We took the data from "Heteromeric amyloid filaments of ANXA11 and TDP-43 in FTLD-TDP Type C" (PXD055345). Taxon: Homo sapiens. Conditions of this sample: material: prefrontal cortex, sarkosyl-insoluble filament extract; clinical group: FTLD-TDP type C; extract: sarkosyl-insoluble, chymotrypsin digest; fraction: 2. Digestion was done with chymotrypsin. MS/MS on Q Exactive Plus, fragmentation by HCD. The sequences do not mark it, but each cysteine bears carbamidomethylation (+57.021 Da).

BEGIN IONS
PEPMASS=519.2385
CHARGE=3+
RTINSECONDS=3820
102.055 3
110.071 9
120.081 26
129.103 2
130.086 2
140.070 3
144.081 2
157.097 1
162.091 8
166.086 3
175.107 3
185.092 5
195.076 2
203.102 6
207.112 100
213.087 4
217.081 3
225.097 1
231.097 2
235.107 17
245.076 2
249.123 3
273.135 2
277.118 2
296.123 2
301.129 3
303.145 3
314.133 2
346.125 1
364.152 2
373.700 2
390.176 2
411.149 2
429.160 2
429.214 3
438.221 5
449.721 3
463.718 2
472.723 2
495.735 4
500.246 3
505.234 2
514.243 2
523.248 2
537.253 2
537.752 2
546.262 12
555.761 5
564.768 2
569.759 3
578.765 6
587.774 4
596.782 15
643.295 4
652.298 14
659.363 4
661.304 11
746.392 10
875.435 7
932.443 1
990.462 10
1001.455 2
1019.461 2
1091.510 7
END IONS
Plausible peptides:
- SFETTDESLRSHF	99%
Modifications: none; Bond coverage: 10 of 12; Observed mass: 1554.694 Da; Order taken from the database: S1-F2, L9-R10
Fragment matches:
* 207.112 = a2
* 120.081 = imm F
* 235.107 = b2
* 596.782 = y10^2
* 652.298 = y11-H2O^2
* 546.262 = y9^2
* 661.304 = y11^2
* 990.462 = y8
* 746.392 = y6
* 110.071 = imm H
* 875.435 = y7
* 1091.510 = y9
* 203.102 = int(TT)
* 185.092 = int(TT-H2O)
* 438.221 = y7^2
* 495.735 = y8^2
* 213.087 = int(ET-H2O)
* 659.363 = y5
* 587.774 = y10-H2O^2
* 175.107 = int(TT-CO)
* 249.123 = int(FE-CO)
* 303.145 = y2
* 102.055 = imm E
* 217.081 = int(TD)
* 166.086 = y1
* 429.214 = y7-H2O^2
* 390.176 = y3
* 231.097 = int(ET)
* 277.118 = int(FE)
* 373.700 = y6^2
* 245.076 = int(DE)
* 537.253 = y9-H2O^2
* 364.152 = b3
* 346.125 = int(TDE)
* 225.097 = int(SH)